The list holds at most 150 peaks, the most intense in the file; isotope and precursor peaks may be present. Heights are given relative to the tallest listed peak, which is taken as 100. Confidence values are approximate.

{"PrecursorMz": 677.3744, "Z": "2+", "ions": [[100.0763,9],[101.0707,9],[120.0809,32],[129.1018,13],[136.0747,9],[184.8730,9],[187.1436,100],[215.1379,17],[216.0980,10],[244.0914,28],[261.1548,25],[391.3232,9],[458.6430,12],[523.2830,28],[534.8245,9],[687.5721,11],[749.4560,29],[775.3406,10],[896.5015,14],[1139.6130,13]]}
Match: TLNEFLIYVNK
Conf.: good
Modified residues: none
Molecular formula: C64H100N14O18
Theoretical neutral mass: 1352.7340 Da
Precursor mass error: +0.2 ppm
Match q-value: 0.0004
Observed mass: 1352.734 Da
Fragment annotation: 261.15 y2 +NK, 523.28 y4 +YV, 749.46 y6 +LI, 1139.61 y9 +NEF, 215.14 b2 +TL, 129.10 y1-H2O, 187.14 a2, 216.10 int NE-CO, 244.09 int NE, 120.08 F immonium, 136.07 Y immonium

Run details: The sample was obtained from Flavobacterium johnsoniae. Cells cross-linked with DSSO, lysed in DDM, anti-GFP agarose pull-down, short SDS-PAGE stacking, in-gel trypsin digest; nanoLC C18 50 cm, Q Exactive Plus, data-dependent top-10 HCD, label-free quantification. Proteolysis: trypsin. Instrument | Q Exactive Plus. Fragment m/z values are singly charged equivalents where a charge could be assigned, and as recorded otherwise.